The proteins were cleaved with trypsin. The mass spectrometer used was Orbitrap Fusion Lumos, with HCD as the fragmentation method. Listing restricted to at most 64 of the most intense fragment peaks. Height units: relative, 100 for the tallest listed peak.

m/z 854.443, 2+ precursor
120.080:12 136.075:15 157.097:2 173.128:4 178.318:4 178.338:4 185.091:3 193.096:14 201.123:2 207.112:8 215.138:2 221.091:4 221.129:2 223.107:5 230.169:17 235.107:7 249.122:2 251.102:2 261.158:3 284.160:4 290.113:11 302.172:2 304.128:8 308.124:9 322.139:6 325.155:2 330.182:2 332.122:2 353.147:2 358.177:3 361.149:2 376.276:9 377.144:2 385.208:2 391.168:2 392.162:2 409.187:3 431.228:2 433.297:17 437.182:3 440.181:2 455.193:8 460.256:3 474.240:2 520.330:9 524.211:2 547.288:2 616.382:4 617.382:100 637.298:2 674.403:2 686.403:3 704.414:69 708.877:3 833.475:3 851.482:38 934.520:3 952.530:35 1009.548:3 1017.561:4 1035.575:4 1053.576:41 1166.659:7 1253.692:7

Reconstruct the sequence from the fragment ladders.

Converting the precursor at m/z 854.443 (2+) to neutral mass gives 1706.871 Da.

The y ions, taken from the C-terminus, build up from water plus a proton (19.018):
y1 376.276: +357.258 = K(+229.16)
y2 433.297: +57.021 = G
y3 520.330: +87.033 = S
y4 617.382: +97.052 = P
y5 704.414: +87.032 = S
y6 851.482: +147.068 = F
y7 952.530: +101.048 = T
y8 1053.576: +101.046 = T
y9 1166.659: +113.083 = L/I
y10 1253.692: +87.033 = S
Going from the last y ion to the whole peptide (MH+): 454.19 = an open gap

b series | from N-terminus | start H+ (1.007):
b2 221.091: +220.084 = tentatively G + Y, order unknown
b3 308.124: +87.033 = S
b4 455.193: +147.069 = F

These steps get as far as {220.084}SFSLTTFSPSGK[+229.1629], leaving the gaps open. Mass does not tell L from I, so L stands for either.

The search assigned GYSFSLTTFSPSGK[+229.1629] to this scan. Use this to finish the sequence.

The gap of 220.084 is GY, calculated 220.085.
Peptide mass: 1706.872 Da (calculated).

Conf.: high, 99%
Identified fragments: 120.080 [Imm-F], 136.075 [Imm-Y], 157.097 [internal SP-CO], 173.128 [internal SL-CO], 185.091 [internal SP], 193.096 [a2], 201.123 [internal SL], 207.112 [internal SF-CO], 215.138 [internal LT], 221.091 [b2], 221.129 [internal TF-CO], 223.107 [internal YS-CO], 230.169 [whole tag], 235.107 [internal SF], 249.122 [internal TF], 251.102 [internal YS], 284.160 [internal SLT-H2O], 290.113 [b3-H2O], 302.172 [internal SLT], 304.128 [internal SFS-H2O], 308.124 [b3], 322.139 [internal SFS], 376.276 [y1], 433.297 [y2], 437.182 [b4-H2O], 455.193 [b4], 520.330 [y3], 524.211 [b5-H2O], 617.382 [y4], 637.298 [b6-H2O], 686.403 [y5-H2O], 704.414 [y5], 833.475 [y6-H2O], 851.482 [y6], 934.520 [y7-H2O], 952.530 [y7], 1035.575 [y8-H2O], 1053.576 [y8], 1166.659 [y9], 1253.692 [y10]